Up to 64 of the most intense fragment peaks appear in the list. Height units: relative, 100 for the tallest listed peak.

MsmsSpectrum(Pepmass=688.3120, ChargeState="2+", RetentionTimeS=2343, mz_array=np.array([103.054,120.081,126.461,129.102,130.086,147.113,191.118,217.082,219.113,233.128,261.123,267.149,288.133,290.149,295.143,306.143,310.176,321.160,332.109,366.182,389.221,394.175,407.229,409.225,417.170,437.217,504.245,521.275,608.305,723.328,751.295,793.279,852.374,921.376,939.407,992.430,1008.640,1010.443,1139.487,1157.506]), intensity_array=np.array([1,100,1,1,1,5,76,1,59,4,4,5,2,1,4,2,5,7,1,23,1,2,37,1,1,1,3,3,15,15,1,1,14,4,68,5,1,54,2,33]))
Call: AFFASEDSNPYK (99%)
PTMs: none; Cleavages seen: 10 of 11; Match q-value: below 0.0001; Protein match: V-type proton ATPase subunit H (SMACR_04272, A0A8S9A232); Precursor neutral mass: 1374.609 Da; Order not fixed by the main ion series: A1-F2
Annotation:
- imm F, 120.08
- y1-H2O, 129.10
- y1-NH3, 130.09
- y1, 147.11
- a2, 191.12
- internal-SE, 217.08
- b2, 219.11
- internal-PY-CO, 233.13
- internal-PY, 261.12
- internal-FF-CO, 267.15
- internal-FAS-H2O, 288.13
- internal-FF, 295.14
- internal-FAS, 306.14
- y2, 310.18
- internal-SED, 332.11
- b3, 366.18
- y3-H2O, 389.22
- y3, 407.23
- a4, 409.23
- b4, 437.22
- y4-NH3, 504.25
- y4, 521.28
- y5, 608.31
- y6, 723.33
- y7, 852.37
- y8, 939.41
- y9-H2O, 992.43
- y9, 1010.44
- y10, 1157.51

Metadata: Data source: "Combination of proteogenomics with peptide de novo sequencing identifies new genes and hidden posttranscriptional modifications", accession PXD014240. The sample analysed here came from Sordaria macrospora. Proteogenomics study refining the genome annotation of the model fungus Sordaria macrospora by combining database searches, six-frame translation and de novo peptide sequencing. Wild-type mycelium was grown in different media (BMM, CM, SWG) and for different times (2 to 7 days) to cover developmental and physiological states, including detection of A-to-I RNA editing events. Sample details: strain: R19027 (wild type); genotype: wild type; genome: PRJNA391581; material: mycelium; time: 7 days; medium: BMM liquid medium; method: trypsin digestion, pH 8. Proteolytic enzyme: trypsin.